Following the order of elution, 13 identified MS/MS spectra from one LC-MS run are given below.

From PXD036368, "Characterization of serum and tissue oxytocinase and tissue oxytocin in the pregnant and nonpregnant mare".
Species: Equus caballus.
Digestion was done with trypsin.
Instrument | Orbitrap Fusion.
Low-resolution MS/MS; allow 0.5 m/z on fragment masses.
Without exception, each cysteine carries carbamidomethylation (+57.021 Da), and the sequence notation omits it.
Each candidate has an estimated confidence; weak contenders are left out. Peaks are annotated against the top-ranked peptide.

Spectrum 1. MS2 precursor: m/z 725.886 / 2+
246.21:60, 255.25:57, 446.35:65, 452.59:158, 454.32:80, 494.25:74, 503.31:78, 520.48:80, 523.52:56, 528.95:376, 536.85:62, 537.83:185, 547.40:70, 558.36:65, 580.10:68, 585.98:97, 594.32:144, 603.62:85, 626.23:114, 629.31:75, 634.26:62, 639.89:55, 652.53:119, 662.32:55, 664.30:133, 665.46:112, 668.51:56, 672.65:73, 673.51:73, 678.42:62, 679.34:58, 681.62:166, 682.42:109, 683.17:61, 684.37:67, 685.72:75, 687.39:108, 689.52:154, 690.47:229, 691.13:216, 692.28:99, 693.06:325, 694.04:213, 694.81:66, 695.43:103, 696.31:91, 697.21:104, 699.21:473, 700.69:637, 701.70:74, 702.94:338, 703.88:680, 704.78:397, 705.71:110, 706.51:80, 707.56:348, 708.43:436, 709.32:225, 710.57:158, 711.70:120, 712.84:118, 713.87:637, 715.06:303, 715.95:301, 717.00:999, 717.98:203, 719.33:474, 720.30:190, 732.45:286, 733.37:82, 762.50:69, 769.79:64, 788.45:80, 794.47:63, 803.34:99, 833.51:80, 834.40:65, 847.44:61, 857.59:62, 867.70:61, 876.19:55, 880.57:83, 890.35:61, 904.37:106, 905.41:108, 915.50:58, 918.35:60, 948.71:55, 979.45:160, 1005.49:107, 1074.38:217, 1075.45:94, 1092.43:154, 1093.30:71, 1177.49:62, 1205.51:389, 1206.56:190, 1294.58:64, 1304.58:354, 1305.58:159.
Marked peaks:
246.21,y2+ +VK
446.35,y4+ +SI
547.40,y5+ +T
732.45,y7+ +NA
847.44,y8+ +D
918.35,y9+ +A
1294.58,y12+ +QTF
719.33,b6+
833.51,b7+ +N
904.37,b8+ +A
1005.49,b9+ +T
1092.43,b10+ +S
1205.51,b11+ +I
1304.58,b12+ +V
1074.38,b10-H2O+
717.00,p-H2O++
720.30,b6+ iso1
733.37,y7+ iso1
1093.30,b10+ iso1
1206.56,b11+ iso1
1305.58,b12+ iso1
What it could be:
* RQTFADNATSIVK (0.99)
From protein: IQ motif containing GTPase activating protein 2 (IQGAP2, F6V6L8)
Residues: 713-725
Taxon: Equus caballus

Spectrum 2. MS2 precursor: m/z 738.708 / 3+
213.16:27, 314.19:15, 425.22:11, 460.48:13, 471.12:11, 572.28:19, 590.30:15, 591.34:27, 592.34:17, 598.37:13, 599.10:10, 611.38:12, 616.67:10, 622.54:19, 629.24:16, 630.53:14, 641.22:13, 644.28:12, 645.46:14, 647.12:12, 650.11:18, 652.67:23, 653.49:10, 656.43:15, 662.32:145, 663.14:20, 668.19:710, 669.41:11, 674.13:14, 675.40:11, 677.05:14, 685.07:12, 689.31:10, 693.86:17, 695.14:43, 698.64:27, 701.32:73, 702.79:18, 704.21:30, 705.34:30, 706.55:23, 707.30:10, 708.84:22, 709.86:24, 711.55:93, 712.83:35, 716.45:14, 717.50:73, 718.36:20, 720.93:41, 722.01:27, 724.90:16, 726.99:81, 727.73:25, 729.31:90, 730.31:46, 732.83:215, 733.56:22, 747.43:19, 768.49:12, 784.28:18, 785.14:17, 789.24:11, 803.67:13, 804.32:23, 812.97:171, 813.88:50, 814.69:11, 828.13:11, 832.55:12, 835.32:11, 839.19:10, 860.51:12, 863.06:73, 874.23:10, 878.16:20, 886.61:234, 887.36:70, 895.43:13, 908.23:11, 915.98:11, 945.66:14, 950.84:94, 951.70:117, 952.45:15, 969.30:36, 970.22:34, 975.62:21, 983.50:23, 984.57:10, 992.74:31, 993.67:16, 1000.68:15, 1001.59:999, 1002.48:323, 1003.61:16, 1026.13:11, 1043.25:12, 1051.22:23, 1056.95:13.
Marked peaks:
812.97,y16++
886.61,y17++ +M(+15.99)
1001.59,y19++ +TE
668.19,y19+++
1051.22,y20++ +V
213.16,b2+ +LV
662.32,y19-H2O+++ or y19-NH3+++
950.84,b18++ or y18++
What it could be:
* LVTEM(+15.99)GTYATQSALSSSRPAK (0.99)

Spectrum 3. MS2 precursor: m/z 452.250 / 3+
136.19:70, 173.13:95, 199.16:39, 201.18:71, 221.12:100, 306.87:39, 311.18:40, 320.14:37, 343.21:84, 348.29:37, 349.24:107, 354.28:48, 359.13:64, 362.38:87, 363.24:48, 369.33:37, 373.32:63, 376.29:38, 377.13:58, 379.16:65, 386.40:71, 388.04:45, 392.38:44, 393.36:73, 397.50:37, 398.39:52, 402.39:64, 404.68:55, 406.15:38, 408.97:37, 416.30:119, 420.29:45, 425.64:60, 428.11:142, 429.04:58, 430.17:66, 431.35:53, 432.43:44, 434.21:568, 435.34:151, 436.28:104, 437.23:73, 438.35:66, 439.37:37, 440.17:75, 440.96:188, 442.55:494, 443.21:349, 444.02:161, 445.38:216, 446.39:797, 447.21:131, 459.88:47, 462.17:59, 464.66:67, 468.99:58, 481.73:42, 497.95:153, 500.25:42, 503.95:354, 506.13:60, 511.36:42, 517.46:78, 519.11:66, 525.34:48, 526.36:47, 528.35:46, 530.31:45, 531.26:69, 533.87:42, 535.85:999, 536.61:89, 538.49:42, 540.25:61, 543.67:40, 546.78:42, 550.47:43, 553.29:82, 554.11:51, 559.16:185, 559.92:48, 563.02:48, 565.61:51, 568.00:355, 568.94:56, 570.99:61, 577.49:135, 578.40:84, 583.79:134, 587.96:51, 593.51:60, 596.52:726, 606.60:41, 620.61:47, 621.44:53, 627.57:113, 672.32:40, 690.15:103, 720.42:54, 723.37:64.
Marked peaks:
553.29,y4+
723.37,y6+ +GI
362.38,y6++
503.95,y9++ +LGL
568.00,y10++ +Q
596.52,y11++ +G
221.12,b2+ +YG
349.24,b3+ +Q
462.17,b4+ +L
446.39,p-H2O+++
What it could be:
* YGQLGLGIDYKK (0.99)

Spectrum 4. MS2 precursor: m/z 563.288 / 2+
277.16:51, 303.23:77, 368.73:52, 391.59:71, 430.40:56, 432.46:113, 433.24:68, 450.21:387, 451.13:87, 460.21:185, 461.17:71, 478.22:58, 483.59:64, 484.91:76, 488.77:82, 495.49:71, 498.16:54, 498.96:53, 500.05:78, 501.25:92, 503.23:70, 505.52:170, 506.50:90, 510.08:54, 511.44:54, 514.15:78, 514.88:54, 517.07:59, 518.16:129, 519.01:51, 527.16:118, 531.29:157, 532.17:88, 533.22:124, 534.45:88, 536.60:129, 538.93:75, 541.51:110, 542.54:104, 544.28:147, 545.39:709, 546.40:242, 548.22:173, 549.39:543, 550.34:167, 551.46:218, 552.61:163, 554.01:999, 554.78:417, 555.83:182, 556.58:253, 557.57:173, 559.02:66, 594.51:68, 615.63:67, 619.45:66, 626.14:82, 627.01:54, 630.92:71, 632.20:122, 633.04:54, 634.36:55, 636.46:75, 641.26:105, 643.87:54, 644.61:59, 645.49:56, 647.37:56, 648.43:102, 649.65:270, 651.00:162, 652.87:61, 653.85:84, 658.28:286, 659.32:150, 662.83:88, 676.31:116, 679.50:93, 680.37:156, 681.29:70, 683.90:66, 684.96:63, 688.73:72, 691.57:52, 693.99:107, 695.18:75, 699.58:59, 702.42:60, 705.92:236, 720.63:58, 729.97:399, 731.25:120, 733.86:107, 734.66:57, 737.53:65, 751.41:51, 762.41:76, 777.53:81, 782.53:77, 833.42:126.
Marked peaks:
303.23,y2+ +QR
450.21,y3+ +F
549.39,y4+ +V
648.43,y5+ +V
762.41,y6+ +N
833.42,y7+ +A
478.22,b4+
676.31,b6+ +VV
460.21,b4-H2O+
658.28,b6-H2O+
554.01,p-H2O++
451.13,y3+ iso1
550.34,y4+ iso1
What it could be:
* EYANVVFQR (0.99)
From protein: Lactase/phlorizin hydrolase (LCT, F7A389)
Residues: 1519-1527
Taxon: Equus caballus

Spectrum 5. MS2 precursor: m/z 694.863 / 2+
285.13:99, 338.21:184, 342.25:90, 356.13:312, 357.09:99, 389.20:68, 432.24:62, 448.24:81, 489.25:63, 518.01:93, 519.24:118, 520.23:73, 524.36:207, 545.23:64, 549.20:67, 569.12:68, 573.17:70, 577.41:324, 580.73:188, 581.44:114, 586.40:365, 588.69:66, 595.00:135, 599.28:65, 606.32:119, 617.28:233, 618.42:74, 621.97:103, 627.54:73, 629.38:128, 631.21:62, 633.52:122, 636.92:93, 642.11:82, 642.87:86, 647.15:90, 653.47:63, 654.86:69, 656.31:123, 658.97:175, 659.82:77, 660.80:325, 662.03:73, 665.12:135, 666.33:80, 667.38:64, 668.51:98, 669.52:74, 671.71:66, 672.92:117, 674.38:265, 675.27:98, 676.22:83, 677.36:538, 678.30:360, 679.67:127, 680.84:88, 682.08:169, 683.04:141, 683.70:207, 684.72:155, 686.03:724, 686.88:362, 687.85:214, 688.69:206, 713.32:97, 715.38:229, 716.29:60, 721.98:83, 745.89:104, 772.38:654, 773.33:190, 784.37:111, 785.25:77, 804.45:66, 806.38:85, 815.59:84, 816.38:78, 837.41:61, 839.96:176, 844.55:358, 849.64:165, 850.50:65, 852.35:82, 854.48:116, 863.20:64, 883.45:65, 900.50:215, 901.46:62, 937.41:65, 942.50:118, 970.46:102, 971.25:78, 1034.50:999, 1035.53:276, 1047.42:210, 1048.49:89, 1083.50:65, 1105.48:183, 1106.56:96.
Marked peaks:
432.24,y4+
519.24,y5+ +S
715.38,y7+ +PV
772.38,y8+ +G
900.50,y9+ +Q
1047.42,y10+ +F
524.36,y10++
342.25,b3+ +EVI
489.25,b4+ +F
617.28,b5+ +Q
674.38,b6+ +G
883.45,y9-NH3+
599.28,b5-H2O+
656.31,b6-H2O+
686.03,p-H2O++
675.27,b6+ iso1
716.29,y7+ iso1
773.33,y8+ iso1
901.46,y9+ iso1
1048.49,y10+ iso1
What it could be:
* EVIFQGPVSGAER (0.99)
From protein: Synemin (SYNM, A0A9L0S1K2)
Residues: 1231-1243
Taxon: Equus caballus

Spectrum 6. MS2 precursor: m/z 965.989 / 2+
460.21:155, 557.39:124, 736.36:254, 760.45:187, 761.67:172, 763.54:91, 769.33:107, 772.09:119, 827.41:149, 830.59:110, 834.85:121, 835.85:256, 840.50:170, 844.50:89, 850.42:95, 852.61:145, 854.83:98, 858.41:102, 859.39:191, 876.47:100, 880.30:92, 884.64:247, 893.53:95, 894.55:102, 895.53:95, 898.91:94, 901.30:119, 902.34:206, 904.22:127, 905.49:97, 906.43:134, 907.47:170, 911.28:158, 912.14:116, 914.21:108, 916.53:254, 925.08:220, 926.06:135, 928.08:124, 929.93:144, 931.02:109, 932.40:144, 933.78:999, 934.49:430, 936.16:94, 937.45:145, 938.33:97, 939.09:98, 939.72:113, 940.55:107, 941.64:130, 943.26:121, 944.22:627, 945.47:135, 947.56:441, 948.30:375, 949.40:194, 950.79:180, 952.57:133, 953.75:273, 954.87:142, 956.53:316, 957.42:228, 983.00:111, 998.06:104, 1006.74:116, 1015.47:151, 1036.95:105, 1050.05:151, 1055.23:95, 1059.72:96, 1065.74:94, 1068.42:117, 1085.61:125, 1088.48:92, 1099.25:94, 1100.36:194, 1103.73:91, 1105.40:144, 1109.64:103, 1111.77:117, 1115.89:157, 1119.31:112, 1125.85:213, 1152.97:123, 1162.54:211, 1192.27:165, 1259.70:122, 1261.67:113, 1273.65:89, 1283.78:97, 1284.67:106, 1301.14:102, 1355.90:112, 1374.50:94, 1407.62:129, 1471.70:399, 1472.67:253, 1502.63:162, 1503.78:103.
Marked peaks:
844.50,y8+
1015.47,y10+ +GN
1162.54,y11+ +M(+15.99)
1261.67,y12+ +V
1471.70,y14+ +PI
772.09,y15++ +A
884.64,y17++ +PQ
460.21,b4+
769.33,b7+ +PIV
916.53,b8+ +M(+15.99)
557.39,y5+ or b5+
1374.50,y13+ or b13+
1472.67,y14+ iso1
What it could be:
* YPQAPIVM(+15.99)GNTSVGPEVR (0.99)
From protein: Aldehyde oxidase 1 (LOC100146833, F7CE68)
Residues: 317-334
Taxon: Equus caballus

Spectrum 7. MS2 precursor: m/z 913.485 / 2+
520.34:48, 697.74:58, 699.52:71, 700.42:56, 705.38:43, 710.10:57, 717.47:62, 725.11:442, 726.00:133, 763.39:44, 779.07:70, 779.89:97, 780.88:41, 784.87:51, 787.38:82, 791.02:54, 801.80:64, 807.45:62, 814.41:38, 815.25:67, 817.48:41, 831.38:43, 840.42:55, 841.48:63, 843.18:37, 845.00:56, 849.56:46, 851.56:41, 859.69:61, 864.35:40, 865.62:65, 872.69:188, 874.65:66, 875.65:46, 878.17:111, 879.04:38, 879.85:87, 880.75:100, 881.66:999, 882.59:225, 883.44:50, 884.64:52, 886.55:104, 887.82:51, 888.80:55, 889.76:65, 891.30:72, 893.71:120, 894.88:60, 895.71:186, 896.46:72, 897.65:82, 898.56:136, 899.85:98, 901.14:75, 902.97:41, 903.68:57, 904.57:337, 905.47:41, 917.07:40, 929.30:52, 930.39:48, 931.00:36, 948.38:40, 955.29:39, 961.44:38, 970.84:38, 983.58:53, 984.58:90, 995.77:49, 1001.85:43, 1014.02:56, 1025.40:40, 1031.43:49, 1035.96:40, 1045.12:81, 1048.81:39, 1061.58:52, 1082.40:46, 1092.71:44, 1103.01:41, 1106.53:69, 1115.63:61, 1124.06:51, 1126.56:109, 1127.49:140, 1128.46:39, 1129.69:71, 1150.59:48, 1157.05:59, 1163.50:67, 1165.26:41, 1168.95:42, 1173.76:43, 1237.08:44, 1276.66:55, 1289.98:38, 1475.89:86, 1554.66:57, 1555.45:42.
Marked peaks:
897.65,y8+
787.38,y15++
872.69,b8+
1092.71,b10+ +GY
1475.89,b14+
717.47,y7-NH3+
904.57,p-H2O++
What it could be:
* RPYTVAIAGYALAQM(+15.99)GK (0.90)
From protein: Complement C3 (C3, F7BTW7)
Residues: 1184-1200
Taxon: Equus caballus

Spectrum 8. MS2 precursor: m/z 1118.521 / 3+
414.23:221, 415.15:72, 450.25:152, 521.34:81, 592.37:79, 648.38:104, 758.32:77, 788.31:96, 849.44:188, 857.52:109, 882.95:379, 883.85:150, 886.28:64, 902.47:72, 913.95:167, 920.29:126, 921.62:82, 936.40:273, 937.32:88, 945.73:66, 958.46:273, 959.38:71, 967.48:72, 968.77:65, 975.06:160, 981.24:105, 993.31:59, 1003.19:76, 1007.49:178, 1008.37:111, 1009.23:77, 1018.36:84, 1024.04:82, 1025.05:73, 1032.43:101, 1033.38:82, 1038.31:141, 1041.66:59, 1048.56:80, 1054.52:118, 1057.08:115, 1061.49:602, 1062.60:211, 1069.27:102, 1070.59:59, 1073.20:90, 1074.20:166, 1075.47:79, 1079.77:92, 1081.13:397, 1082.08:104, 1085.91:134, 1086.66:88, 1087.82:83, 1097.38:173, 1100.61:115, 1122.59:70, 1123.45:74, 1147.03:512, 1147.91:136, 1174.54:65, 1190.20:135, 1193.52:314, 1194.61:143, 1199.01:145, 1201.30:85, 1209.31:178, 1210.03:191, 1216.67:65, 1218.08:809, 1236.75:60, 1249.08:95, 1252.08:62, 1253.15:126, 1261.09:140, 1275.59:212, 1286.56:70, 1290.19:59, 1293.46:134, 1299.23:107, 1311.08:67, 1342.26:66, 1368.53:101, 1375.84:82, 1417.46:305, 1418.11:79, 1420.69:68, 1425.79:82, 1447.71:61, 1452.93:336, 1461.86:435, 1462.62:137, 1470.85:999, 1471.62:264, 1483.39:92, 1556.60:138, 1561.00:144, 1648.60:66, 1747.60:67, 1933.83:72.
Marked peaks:
450.25,y4+
521.34,y5+ +A
592.37,y6+ +A
849.44,y8+ +EQ
936.40,y9+ +S
1007.49,y10+ +A
1122.59,y11+ +D
1193.52,y12+ +A
1420.69,y14+ +QV
1147.03,y22++
1261.09,y24++ +EV
1470.85,y28++
414.23,b5+
1061.49,b11+
1933.83,b19+
967.48,b19++
1081.13,b21++ +QV
1174.54,b23++ +AD
1253.15,b25++ +AS
1417.46,b28++ +EQA
1452.93,b29++ +A
1561.00,b31++ +DT
1275.59,y13-NH3+
1252.08,y24-H2O++
1461.86,y28-H2O++
958.46,b19-H2O++
415.15,b5+ iso1
937.32,y9+ iso1
1008.37,y10+ iso1
1062.60,b11+ iso1
1194.61,y12+ iso1
What it could be:
* AAEAAPPPQEVPVETESTEQVADASEQAADTSK (0.90)
From protein: Cell cycle and apoptosis regulator 2 (CCAR2, F6VJ81)
Residues: 447-479
Taxon: Equus caballus

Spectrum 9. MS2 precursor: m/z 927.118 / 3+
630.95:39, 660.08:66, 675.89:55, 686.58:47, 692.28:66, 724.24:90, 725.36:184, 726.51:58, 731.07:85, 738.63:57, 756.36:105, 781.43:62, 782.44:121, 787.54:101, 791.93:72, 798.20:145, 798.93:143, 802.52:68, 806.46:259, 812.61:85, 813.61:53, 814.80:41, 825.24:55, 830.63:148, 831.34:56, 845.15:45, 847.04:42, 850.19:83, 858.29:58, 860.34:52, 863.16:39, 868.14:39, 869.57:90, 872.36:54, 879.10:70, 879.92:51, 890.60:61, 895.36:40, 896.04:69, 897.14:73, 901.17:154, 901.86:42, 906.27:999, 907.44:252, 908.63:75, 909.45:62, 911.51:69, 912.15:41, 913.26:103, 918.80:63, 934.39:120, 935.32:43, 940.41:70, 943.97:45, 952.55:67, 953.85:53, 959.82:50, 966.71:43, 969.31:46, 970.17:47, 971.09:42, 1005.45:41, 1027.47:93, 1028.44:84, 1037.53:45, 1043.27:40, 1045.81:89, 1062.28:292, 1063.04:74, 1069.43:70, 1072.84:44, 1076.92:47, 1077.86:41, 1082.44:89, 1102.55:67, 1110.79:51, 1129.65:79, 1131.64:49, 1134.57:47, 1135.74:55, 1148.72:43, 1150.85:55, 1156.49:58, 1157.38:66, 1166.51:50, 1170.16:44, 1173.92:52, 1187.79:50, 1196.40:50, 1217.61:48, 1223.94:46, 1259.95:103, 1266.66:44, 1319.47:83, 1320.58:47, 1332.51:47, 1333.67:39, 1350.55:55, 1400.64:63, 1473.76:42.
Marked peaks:
756.36,y6+
869.57,y7+ +L
940.41,y8+ +A
1027.47,y9+ +S
1156.49,y10+ +E
1319.47,y11+ +Y
724.24,y12++ +K
806.46,y21+++
1217.61,b11+
1332.51,b12+ +D
731.07,b13++ +K
812.61,b14++ +Y
1259.95,b22++
1320.58,y11+ iso1
1333.67,b12+ iso1
What it could be:
* TM(+15.99)DPVRYPGLADKYESALEDLHSR (0.99)

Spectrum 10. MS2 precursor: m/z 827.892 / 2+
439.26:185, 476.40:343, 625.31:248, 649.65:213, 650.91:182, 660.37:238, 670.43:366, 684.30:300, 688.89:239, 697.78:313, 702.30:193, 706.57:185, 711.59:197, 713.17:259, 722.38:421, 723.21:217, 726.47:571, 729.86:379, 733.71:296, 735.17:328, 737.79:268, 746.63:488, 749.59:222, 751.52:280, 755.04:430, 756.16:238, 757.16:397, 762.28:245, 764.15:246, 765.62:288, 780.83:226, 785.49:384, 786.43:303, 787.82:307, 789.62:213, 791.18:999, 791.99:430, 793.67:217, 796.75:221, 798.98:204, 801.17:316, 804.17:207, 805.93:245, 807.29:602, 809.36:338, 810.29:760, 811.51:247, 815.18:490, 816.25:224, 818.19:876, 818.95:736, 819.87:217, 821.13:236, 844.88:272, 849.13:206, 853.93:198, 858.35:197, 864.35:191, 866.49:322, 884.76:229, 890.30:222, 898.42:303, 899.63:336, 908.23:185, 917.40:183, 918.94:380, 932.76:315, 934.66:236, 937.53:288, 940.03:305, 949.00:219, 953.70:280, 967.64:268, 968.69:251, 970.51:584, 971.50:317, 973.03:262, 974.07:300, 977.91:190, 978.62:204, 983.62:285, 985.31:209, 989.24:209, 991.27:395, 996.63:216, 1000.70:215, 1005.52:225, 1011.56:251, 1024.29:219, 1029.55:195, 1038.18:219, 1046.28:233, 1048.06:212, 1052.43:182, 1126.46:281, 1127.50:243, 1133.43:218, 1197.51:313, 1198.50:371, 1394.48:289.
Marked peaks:
476.40,y4+
660.37,y6+ +AL
807.29,y7+ +M(+15.99)
970.51,y8+ +Y
1133.43,y9+ +Y
1394.48,y12+ +SSS
697.78,y12++
971.50,y8+ iso1
What it could be:
* FLSSSYYM(+15.99)ALTEAR (0.90)
From protein: Alpha-mannosidase (MAN2A1, F6VHV0)
Residues: 546-559
Taxon: Equus caballus

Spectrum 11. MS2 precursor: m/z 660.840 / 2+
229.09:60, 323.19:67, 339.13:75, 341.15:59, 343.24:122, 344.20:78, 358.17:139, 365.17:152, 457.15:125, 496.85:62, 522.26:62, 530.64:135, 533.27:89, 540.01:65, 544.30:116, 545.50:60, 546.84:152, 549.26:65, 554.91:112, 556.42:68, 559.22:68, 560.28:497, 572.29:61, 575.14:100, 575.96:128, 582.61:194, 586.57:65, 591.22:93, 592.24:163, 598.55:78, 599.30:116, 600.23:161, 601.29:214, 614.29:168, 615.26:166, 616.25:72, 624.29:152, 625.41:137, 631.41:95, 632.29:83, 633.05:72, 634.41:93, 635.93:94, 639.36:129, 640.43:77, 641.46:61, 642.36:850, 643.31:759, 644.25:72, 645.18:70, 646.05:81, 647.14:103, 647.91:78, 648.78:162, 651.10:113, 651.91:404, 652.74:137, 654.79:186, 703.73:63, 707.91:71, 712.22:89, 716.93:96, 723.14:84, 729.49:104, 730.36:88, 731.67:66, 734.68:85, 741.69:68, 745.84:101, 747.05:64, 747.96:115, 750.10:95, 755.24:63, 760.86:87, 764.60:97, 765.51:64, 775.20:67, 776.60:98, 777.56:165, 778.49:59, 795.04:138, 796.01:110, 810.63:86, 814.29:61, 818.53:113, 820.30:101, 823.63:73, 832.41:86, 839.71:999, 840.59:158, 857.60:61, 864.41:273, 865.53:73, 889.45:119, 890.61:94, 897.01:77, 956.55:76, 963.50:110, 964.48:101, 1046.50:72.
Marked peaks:
365.17,y3+ +M(+15.99)AK
549.26,y5+ +AL
777.56,y7+ +ID
864.41,y8+ +S
963.50,y9+ +V
546.84,y10++ +E
229.09,b2+ +DL
358.17,b3+ +E
457.15,b4+ +V
544.30,b5+ +S
956.55,b9+
639.36,b6-H2O+
651.91,p-H2O++
778.49,y7+ iso1
865.53,y8+ iso1
What it could be:
* DLEVSIDALM(+15.99)AK (0.90)
From protein: Unconventional myosin-VI (MYO6, A0A9L0SQC2)
Residues: 873-884
Taxon: Equus caballus

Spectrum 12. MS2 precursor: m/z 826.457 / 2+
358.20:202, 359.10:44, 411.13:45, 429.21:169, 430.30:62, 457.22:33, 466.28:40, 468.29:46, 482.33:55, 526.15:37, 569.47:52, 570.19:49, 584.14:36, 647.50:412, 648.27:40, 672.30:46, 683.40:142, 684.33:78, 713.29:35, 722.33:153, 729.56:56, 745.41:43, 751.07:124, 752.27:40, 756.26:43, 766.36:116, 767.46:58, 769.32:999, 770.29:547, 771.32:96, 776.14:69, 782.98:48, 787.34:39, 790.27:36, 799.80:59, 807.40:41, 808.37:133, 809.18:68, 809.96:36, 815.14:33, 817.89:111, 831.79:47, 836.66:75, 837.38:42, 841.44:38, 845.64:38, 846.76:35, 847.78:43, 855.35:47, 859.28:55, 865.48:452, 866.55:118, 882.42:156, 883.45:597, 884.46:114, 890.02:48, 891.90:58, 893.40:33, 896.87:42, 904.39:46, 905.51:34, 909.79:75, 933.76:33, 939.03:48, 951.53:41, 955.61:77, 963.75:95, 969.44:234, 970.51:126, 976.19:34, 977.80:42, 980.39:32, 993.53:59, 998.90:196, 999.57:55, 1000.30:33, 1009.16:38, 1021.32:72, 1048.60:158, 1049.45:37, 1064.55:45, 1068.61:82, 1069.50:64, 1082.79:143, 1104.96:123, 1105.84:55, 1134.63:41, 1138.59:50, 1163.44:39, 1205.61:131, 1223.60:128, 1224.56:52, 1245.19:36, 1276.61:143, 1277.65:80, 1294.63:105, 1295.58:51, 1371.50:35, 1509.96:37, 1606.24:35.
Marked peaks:
358.20,y4+
429.21,y5+ +A
672.30,y7+ +GW
769.32,y8+ +P
882.42,y9+ +L
969.44,y10+ +S
1068.61,y11+ +V
713.29,y14++ +LDE
683.40,b6+
883.45,b8+ +SL
1223.60,b11+ +PGW
1294.63,b12+ +A
951.53,y10-H2O+
865.48,b8-H2O+
1205.61,b11-H2O+
1276.61,b12-H2O+
359.10,y4+ iso1
430.30,y5+ iso1
684.33,b6+ iso1
866.55,b8-H2O+ iso1
884.46,b8+ iso1
970.51,y10+ iso1
1069.50,y11+ iso1
1224.56,b11+ iso1
1277.65,b12-H2O+ iso1
What it could be:
* LILDEVSLPGWAPGGK (0.99)

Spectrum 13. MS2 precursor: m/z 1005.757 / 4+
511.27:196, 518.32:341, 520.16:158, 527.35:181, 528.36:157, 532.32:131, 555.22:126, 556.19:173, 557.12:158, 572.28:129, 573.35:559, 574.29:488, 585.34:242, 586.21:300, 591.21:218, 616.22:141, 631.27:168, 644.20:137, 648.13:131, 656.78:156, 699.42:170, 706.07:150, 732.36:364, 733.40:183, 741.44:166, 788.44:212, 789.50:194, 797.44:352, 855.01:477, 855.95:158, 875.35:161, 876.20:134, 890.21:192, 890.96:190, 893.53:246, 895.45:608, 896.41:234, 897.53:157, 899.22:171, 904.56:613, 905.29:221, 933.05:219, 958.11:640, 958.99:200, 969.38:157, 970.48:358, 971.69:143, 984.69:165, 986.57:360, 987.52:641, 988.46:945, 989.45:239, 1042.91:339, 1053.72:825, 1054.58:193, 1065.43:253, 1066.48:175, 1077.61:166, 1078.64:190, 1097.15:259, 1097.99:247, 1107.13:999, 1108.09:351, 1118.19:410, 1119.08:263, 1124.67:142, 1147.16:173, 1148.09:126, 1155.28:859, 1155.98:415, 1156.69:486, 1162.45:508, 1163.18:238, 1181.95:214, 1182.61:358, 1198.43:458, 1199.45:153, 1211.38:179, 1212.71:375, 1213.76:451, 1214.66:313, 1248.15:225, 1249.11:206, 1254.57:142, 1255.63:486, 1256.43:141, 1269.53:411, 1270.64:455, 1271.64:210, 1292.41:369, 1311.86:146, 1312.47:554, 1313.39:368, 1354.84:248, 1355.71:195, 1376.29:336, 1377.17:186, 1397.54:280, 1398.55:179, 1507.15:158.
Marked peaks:
518.32,y4+
631.27,y5+ +I
732.36,y6+ +T
895.45,y7+ +Y
1065.43,y9+ +GL
1212.71,y10+ +M(+15.99)
1269.53,y11+ +G
1397.54,y12+ +Q
699.42,y12++
893.53,y16++
958.11,y17++ +E
1078.64,y19++ +QI
1107.13,y20++ +G
1156.69,y21++ +V
1270.64,y23++ +LD
1354.84,y25++ +PA
1198.43,b11+
656.78,b12++ +N
797.44,b15++ +PAL
855.01,b16++ +D
904.56,b17++ +V
933.05,b18++ +G
1053.72,b20++ +QI
1118.19,b21++ +E
1181.95,b23++ +GA
1255.63,b24++ +F
1376.29,b26++ +IQ
1312.47,b12+ or b25++
733.40,y6+ iso1
896.41,y7+ iso1
1066.48,y9+ iso1
1199.45,b11+ iso1
1398.55,y12+ iso1
What it could be:
* TDIVM(+15.99)DIGHSINPALDVGQIEGAFIQGM(+15.99)GLYTIEELK (0.99)